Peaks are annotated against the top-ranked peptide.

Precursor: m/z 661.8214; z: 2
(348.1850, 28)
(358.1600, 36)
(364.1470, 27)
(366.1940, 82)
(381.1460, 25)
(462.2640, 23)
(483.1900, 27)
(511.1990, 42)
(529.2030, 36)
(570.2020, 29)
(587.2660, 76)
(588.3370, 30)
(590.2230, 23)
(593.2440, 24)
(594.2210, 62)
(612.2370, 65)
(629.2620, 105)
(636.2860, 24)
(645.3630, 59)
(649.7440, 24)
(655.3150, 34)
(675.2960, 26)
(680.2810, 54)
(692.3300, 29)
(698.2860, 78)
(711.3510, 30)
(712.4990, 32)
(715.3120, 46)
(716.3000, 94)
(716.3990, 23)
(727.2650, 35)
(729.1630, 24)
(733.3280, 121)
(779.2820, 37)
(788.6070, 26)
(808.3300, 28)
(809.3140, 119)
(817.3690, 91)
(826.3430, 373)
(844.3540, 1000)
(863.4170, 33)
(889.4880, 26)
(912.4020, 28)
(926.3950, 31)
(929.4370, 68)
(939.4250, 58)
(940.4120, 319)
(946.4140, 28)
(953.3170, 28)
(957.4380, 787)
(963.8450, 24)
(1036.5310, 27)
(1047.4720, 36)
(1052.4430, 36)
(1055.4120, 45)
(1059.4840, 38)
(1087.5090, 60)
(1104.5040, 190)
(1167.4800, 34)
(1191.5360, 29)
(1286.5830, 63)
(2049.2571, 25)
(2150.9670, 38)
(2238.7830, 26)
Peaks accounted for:
844.3540 b7
957.4380 b8
826.3430 b7-H2O
940.4120 b8-NH3
1104.5040 b9
629.2620 b5
716.3000 b6
366.1940 y3
698.2860 b6-H2O
587.2660 b10-H2O²⁺
929.4370 a8
612.2370 b5-NH3
939.4250 b8-H2O
1191.5360 b10
348.1850 y3-H2O
364.1470 internal DFT
381.1460 b3
Suggested sequence: QHDFTSQIFSL [99%]
PTMs: none | Precursor error: -1.5 ppm | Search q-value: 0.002 | Order taken from the database: Q1-D3, F4-T5

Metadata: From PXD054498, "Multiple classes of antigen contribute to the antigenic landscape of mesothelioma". Sample origin: Homo sapiens. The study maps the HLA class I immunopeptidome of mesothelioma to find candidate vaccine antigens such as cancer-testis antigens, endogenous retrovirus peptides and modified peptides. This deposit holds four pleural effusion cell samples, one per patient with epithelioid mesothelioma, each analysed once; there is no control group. The sample: material: pleural effusion cells; clinical group: epithelioid malignant pleural mesothelioma; extract: HLA class I peptides (W6/32 immunoprecipitation). Which protease was used? None; the peptides were measured undigested. Instrument | Bruker Daltonics timsTOF series.